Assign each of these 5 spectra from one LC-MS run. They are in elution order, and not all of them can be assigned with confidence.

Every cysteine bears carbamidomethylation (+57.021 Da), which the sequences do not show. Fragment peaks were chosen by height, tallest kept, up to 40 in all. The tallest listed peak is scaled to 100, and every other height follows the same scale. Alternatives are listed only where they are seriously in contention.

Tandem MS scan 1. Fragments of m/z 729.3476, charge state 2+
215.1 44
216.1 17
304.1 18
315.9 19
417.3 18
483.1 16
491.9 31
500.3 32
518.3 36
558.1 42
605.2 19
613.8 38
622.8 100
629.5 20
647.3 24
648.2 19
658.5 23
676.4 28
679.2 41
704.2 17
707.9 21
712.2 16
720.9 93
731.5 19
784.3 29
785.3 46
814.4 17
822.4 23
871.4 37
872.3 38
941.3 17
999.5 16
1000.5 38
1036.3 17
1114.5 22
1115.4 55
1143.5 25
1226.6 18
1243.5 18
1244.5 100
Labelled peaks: 304.1 [y2] | 417.3 [y3] | 518.3 [y4] | 647.3 [y5] | 784.3 [y6] | 871.4 [y7] | 999.5 [y8] | 500.3 [y8(2+)] | 1114.5 [y9] | 558.1 [y9(2+)] | 1243.5 [y10] | 622.8 [y10(2+)] | 679.2 [y11(2+)] | 215.1 [b2] | 1226.6 [y10-NH3]
First choice: TLEN[Deamidated]QSHETLER
Conf.: medium, 80%
Other contenders: TLENQ[Deamidated]SHETLER [very low, 15%]
Observed mass: 1456.681 Da

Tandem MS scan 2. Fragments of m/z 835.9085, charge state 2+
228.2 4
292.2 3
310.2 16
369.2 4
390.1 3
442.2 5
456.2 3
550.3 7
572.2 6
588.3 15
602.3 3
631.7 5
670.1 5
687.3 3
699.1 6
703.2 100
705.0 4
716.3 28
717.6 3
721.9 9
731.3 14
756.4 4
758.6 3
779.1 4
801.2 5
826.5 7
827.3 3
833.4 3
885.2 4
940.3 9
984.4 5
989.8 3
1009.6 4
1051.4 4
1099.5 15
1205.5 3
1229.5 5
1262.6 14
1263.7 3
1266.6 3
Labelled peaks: none
First choice: unknown
Observed mass: 1669.802 Da

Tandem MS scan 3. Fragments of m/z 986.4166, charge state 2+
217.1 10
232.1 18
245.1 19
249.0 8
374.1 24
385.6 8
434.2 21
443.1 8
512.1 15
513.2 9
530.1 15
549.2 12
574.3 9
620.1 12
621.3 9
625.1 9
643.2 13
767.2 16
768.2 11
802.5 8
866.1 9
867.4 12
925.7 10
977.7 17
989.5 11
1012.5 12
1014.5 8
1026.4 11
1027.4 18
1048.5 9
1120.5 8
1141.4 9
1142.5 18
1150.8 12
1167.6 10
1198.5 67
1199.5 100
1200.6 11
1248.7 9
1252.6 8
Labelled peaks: 232.1 [y2] | 434.2 [y4] | 549.2 [y5] | 620.1 [y6] | 767.2 [y7] | 1026.4 [y9] | 1141.4 [y10] | 1198.5 [y11] | 245.1 [b2] | 374.1 [b3] | 443.1 [b4-H2O] | 530.1 [b5-H2O] | 643.2 [b6-H2O] | 217.1 [a2] | 977.7 [precursor-H2O(2+)]
First choice: DEESSLLGDCVFADSN[Deamidated]GR
Conf.: high, 98%
Molecular formula: C79H122N22O35S
Bonds covered: 10 of 17
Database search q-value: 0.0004
Observed mass: 1970.819 Da
Order not fixed by the main ion series: D1-E2, S4-L7, C10-V11, S15-N16, G17-R18

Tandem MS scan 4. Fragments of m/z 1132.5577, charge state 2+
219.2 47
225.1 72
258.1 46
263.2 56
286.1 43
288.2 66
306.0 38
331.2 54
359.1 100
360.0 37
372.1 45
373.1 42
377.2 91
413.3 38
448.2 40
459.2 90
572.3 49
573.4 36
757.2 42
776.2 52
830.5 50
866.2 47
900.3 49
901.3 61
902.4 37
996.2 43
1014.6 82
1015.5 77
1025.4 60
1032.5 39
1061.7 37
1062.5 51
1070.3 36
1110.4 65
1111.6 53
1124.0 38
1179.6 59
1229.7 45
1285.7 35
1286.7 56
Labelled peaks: 331.2 [y3] | 459.2 [y5] | 572.3 [y6] | 900.3 [y9] | 1014.6 [y10] | 1285.7 [y13] | 219.2 [b2] | 306.0 [b3] | 377.2 [b4] | 288.2 [b3-H2O] | 359.1 [b4-H2O] | 1124.0 [precursor-H2O(2+)]
First choice: AFSAVDTDGN[Deamidated]GTINAQELGAALK
Conf.: low, 40%
Other contenders: AFSAVDTDGNGTINAQ[Deamidated]ELGAALK [very low, 25%]; AFSAVDTDGNGTIN[Deamidated]AQELGAALK [very low, 20%]
Observed mass: 2263.101 Da

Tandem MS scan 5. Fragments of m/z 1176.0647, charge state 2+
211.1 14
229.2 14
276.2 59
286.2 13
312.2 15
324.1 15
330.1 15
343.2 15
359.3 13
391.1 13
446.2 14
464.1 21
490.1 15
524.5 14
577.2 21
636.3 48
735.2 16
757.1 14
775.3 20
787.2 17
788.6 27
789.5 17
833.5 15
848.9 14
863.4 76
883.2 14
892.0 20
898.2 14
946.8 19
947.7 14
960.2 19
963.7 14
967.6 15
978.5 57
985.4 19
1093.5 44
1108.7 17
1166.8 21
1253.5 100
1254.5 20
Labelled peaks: 276.2 [y2] | 391.1 [y3] | 636.3 [y6] | 735.2 [y7] | 863.4 [y8] | 978.5 [y9] | 1093.5 [y10] | 1253.5 [y11] | 312.2 [b3] | 775.3 [b8] | 985.4 [b10] | 967.6 [b10-H2O] | 1254.5 [y11+i]
First choice: VVISGFGDPLICDN[Deamidated]QVSTGDTR
Conf.: fairly high, 95%
Molecular formula: C99H159N27O37S
Bonds covered: 11 of 21
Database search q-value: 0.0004
Observed mass: 2350.115 Da
Order not fixed by the main ion series: V1-I3, S4-D8, P9-L10, S17-G19, T21-R22

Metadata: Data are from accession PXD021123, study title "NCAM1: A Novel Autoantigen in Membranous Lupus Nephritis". Biological source: Homo sapiens. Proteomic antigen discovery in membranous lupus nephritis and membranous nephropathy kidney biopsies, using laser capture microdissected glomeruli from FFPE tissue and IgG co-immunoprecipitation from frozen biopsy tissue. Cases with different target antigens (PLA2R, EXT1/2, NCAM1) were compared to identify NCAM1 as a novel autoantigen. The protein sample was treated with trypsin for digestion. Spectra were acquired by HCD fragmentation; the instrument was Orbitrap Fusion Lumos. Low-resolution MS/MS; allow 0.5 m/z on fragment masses.